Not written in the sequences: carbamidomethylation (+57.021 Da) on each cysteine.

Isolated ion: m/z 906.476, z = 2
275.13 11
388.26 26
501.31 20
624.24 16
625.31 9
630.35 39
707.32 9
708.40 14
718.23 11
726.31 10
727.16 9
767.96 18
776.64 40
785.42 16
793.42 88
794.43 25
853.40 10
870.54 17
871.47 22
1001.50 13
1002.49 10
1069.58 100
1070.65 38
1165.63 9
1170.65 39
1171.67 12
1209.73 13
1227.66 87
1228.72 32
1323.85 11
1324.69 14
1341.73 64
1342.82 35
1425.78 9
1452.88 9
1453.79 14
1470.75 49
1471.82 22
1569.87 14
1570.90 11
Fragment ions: 275.13 y3, 388.26 y4, 501.31 y5, 624.24 b6-18, 630.35 y6, 726.31 b7-17, 776.64 y14-18^2, 785.42 y14^2, 793.42 y7, 794.43 y7 isotope, 1001.50 b9-18, 1069.58 y9, 1070.65 y9 isotope, 1165.63 b10-17, 1170.65 y10, 1171.67 y10 isotope, 1209.73 y11-18, 1227.66 y11, 1228.72 y11 isotope, 1324.69 y12-17, 1341.73 y12, 1342.82 y12 isotope, 1453.79 y13-17, 1470.75 y13, 1471.82 y13 isotope, 1569.87 y14, 1570.90 y14 isotope
Shortlist:
1. EIVENGTYLYEILAGK (confident)
Modified residues: none | Elemental formula: C83H130N18O27 | Matched intensity: 85% | Backbone bonds with an ion: 11 of 15 | Source protein: Protein p102 (P102, Q601M0) | Residues: 787-802 | Organism: Mesomycoplasma hyopneumoniae | Order not fixed by the main ion series: E1-I2, Y8-L9, A14-K16

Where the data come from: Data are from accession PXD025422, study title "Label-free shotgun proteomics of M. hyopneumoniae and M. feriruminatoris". Species in the dataset: Mesomycoplasma hyopneumoniae 232 and Mycoplasma feriruminatoris. Washed cell pellets lysed in urea or SDS (FASP) buffer, reduced, alkylated, digested with Lys-C then trypsin, C18 desalted; nanoLC C18 120 min gradient on LTQ-Orbitrap Velos Pro, positive DDA top-20 CID. Digestion of the proteins employed trypsin. Fragmentation was carried out by CID, with LTQ Orbitrap Velos as the instrument. Expect fragment mass errors of up to 0.5 m/z.